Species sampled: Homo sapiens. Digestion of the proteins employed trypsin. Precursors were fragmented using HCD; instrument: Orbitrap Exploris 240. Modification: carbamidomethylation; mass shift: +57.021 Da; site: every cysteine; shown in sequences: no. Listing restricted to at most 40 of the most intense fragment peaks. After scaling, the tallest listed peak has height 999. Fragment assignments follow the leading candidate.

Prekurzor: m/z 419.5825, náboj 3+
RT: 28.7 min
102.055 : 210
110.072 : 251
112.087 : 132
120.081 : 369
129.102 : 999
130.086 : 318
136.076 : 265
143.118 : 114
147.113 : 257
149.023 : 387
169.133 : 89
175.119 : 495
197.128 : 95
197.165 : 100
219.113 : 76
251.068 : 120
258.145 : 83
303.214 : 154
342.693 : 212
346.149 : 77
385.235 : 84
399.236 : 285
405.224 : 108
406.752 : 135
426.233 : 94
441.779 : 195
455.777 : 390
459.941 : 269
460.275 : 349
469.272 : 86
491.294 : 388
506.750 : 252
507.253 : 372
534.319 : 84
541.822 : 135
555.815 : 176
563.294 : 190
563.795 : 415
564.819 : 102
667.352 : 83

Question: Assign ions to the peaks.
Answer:
mz,ion
147.113,y1 +K
460.275,y4 +LAE
342.693,b5(2+)
399.236,b6(2+) +L
455.777,b7(2+) +L
491.294,b8(2+) +A
555.815,b9(2+) +E
129.102,y1-H2O
130.086,y1-NH3
258.145,y2-H2O
541.822,y9-H2O(2+)
667.352,b5-NH3
102.055,Imm-E
112.087,Imm-R-NH3

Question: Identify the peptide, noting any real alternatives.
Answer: RRIEELLAEK
Confidence: 99%

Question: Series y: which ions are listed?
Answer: y1 and y4.